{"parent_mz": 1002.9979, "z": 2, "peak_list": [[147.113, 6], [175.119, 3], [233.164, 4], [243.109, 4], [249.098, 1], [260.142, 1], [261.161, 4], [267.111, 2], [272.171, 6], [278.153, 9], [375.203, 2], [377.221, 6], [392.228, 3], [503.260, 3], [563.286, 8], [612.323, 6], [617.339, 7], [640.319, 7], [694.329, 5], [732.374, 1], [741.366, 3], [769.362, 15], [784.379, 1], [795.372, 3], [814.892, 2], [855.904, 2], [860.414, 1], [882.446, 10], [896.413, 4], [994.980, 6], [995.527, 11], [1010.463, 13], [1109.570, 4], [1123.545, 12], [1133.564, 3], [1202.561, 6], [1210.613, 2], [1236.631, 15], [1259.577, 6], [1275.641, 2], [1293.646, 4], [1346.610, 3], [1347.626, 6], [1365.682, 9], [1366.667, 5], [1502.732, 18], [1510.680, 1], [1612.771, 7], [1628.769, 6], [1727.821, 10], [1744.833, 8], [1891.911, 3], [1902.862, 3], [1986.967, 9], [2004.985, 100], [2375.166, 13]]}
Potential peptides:
#1 LFNQHELLNTTMGEVMK - 99%
Theoretical neutral mass: 2003.9809 Da
Precursor mass error: +0.2 ppm
Matched intensity: 77%
Bonds covered: 15 of 16
Order taken from the database: G13-E14
Fragment assignments: 147.113 [y1] | 233.164 [a2] | 243.109 [int NQ] | 249.098 [int HE-18] | 260.142 [y2-18] | 261.161 [b2] | 267.111 [int HE] | 278.153 [y2] | 375.203 [b3] | 377.221 [y3] | 503.260 [b4] | 563.286 [y5] | 612.323 [a5] | 640.319 [b5] | 694.329 [y6] | 741.366 [b13-18^2] | 769.362 [b6] | 795.372 [y7] | 814.892 [b14^2] | 855.904 [b15-17^2] | 882.446 [b7] | 896.413 [y8] | 995.527 [b8] | 1010.463 [y9] | 1109.570 [b9] | 1123.545 [y10] | 1210.613 [b10] | 1236.631 [y11] | 1293.646 [b11-18] | 1365.682 [y12] | 1502.732 [y13] | 1612.771 [y14-18] | 1628.769 [b14] | 1744.833 [y15] | 1891.911 [y16] | 2004.985 [prec]

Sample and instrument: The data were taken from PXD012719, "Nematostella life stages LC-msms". Organism: Nematostella vectensis. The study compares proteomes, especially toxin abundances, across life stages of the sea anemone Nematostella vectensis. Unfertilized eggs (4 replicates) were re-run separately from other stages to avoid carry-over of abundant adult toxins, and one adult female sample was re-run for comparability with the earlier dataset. The digestion used trypsin. Acquisition instrument: Q Exactive. Charge deconvolution was applied to those fragments whose charge was readable.